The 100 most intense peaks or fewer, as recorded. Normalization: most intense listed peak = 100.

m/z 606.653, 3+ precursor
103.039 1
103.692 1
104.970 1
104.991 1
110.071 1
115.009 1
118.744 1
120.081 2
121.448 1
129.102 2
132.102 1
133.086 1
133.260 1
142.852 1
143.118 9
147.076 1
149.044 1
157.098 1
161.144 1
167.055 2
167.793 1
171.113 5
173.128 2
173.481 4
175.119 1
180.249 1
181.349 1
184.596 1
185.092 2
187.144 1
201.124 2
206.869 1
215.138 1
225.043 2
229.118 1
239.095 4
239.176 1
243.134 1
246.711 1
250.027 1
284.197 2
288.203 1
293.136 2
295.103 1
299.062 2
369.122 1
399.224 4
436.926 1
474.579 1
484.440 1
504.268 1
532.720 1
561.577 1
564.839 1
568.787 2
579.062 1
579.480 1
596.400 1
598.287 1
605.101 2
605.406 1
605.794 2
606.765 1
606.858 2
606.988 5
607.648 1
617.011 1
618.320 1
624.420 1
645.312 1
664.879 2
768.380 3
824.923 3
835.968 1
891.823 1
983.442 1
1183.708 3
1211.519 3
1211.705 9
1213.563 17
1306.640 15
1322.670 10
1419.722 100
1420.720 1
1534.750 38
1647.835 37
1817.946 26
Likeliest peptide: GLLDPSVEETFRADRL (0.90)
Chemical formula: C79H128N22O27; Backbone bonds with an ion: 9 of 15; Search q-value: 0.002; Protein match: CREB-regulated transcription coactivator 3 (CRTC3, Q6UUV7); Location: 604-619; Protein's organism: Homo sapiens; Measured neutral mass: 1816.937 Da; Order not shown by the fragments: G1-L2, E9-D14
Annotated peaks: 1419.72 is y12 | 1534.75 is y13 | 1647.84 is y14 | 1817.95 is parent | 1322.67 is y11 | 143.12 is a2 | 171.11 is b2 | 399.22 is b4 | 284.20 is b3 | 185.09 is PS internal | 201.12 is LD-28 internal | 120.08 is immonium F | 568.79 is y9^2 | 504.27 is y8^2 | 229.12 is LD internal | 618.32 is y10^2 | 132.10 is y1 | 288.20 is y2 | 157.10 is PS-28 internal | 1420.72 is y12 M+1

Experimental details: The sample was taken from Homo sapiens. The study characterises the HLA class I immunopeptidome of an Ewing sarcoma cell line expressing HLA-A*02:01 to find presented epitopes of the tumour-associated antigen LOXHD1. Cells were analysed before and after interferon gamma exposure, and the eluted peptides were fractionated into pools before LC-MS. Recorded for this sample: run type: fraction series; strain: SK-N-MC expressing HLA-A*02:01; material: cells; health: Ewing sarcoma; treatment: untreated; extract: HLA class I peptides (bb7.2 immunoprecipitation); fraction: 2. Measurement was carried out with no protease digestion. Acquired on Orbitrap Fusion.